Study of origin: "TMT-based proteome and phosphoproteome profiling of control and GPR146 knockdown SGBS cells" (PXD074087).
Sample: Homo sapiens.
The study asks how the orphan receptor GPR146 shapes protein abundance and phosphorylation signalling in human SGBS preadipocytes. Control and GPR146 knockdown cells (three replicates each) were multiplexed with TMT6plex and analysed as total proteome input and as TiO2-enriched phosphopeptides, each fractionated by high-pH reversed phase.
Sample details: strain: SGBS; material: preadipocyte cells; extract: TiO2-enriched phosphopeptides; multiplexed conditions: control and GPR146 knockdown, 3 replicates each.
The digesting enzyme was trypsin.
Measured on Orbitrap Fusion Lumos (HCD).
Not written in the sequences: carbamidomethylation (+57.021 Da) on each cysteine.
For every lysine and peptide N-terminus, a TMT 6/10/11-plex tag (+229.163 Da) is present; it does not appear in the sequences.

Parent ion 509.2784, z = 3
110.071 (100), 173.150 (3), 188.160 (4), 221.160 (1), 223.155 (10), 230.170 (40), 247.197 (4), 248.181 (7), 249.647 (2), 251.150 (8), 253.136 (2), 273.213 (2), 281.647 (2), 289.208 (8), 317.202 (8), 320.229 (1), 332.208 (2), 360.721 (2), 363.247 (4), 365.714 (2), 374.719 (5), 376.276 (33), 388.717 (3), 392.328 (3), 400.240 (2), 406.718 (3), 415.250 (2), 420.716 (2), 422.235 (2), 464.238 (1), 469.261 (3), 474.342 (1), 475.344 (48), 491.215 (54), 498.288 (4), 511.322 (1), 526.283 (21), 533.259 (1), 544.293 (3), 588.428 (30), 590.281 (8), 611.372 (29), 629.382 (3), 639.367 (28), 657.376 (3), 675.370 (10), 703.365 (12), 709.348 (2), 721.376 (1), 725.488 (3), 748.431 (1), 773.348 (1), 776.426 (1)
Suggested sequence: SM[+15.9949]S[+79.9663]GLHLVK
Est. probability: 99%
Mods: oxidation on M2 and phosphorylation on S3
Elemental formula: C58[13C]8H115N14[15N]2O20PS
Precursor mass error: -0.5 ppm
Intensity explained: 59%
Backbone bonds with an ion: 6 of 8
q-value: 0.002
Cleavage: one end was not made by the enzyme
Residues whose order the peaks leave open: S3-L5
Explained peaks:
110.071 100 immonium H
173.150 3 n/a
188.160 4 n/a
221.160 1 n/a
223.155 10 LH-CO internal
230.170 40 intact tag
247.197 4 n/a
248.181 7 n/a
249.647 2 n/a
251.150 8 LH internal
253.136 2 n/a
273.213 2 n/a
281.647 2 n/a
289.208 8 a1
317.202 8 b1
320.229 1 n/a
332.208 2 n/a
360.721 2 n/a
363.247 4 y4 2+
365.714 2 n/a
374.719 5 n/a
376.276 33 y1
388.717 3 n/a
392.328 3 n/a
400.240 2 b2-CH4SO
406.718 3 n/a
415.250 2 n/a
420.716 2 b6-H3PO4 2+
422.235 2 n/a
464.238 1 b2
469.261 3 n/a
474.342 1 n/a
475.344 48 y2
491.215 54 n/a
498.288 4 n/a
511.322 1 n/a
526.283 21 n/a
533.259 1 b3-H3PO4
544.293 3 n/a
588.428 30 y3
590.281 8 b4-H3PO4
611.372 29 n/a
629.382 3 n/a
639.367 28 n/a
657.376 3 n/a
675.370 10 n/a
703.365 12 b5-H3PO4
709.348 2 n/a
721.376 1 n/a
725.488 3 y4
748.431 1 n/a
773.348 1 n/a
776.426 1 n/a